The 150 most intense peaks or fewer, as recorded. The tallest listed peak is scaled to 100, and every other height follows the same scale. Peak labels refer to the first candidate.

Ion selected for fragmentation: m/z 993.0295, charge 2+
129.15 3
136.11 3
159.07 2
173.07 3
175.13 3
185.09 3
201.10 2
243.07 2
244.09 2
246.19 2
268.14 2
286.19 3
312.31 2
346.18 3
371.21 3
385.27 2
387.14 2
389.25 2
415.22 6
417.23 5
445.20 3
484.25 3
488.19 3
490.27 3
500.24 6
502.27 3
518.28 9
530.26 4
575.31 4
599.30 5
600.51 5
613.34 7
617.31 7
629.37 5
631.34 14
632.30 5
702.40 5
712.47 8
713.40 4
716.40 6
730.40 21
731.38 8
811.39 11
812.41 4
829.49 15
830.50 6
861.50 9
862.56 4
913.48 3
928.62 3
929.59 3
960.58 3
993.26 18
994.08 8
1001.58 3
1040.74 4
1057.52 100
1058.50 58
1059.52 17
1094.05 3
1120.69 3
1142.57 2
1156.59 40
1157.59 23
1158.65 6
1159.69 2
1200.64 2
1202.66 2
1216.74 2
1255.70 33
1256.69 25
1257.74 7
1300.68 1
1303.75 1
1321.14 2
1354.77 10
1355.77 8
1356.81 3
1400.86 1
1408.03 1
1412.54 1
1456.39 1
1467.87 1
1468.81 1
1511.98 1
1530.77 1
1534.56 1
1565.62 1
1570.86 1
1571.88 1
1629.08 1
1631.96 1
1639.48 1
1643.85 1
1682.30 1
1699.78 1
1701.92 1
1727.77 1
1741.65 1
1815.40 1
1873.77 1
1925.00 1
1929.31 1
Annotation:
m/z 173.07: b2
m/z 175.13: y1
m/z 415.22: b4
m/z 417.23: y3
m/z 488.19: y4
m/z 490.27: a5
m/z 500.24: b5-H2O
m/z 518.28: b5
m/z 575.31: y5
m/z 613.34: b6-H2O
m/z 629.37: y6-NH3
m/z 631.34: b6
m/z 632.30: b6 M+1
m/z 702.40: a7
m/z 712.47: b7-H2O
m/z 730.40: b7
m/z 731.38: b7 M+1
m/z 811.39: b8-H2O
m/z 829.49: b8
m/z 830.50: b8 M+1
m/z 861.50: y8
m/z 862.56: y8 M+1
m/z 928.62: b9
m/z 960.58: y9
m/z 1057.52: y10
m/z 1058.50: y10 M+1
m/z 1156.59: y11
m/z 1157.59: y11 M+1
m/z 1255.70: y12
m/z 1256.69: y12 M+1
m/z 1354.77: y13
m/z 1355.77: y13 M+1
Possible peptides:
* TAIECLVVVPVSQASANQR: 0.98
Modified residues: none; Cleavages seen: 13 of 18; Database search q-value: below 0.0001; From protein: Probable ATP-dependent RNA helicase DHX35 (Dhx35, A2ACQ1); Location: 372-390; Species: Mus musculus; Precursor neutral mass: 1984.044 Da; Residues the ladder does not order: T1-A2, I3-E4, S12-A14, N17-Q18

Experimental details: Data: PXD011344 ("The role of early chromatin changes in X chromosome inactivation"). Sample source (organism): Mus musculus. Sample details: strain: TX1072 female embryonic stem cell line or derived clone; material: embryonic stem cell nuclear extract; extract: anti-FLAG immunoprecipitation, on-bead digest. Proteins were cut into peptides with trypsin. The measurements used Orbitrap Fusion as the mass spectrometer and HCD for fragmentation. Expect fragment mass errors of up to 0.5 m/z.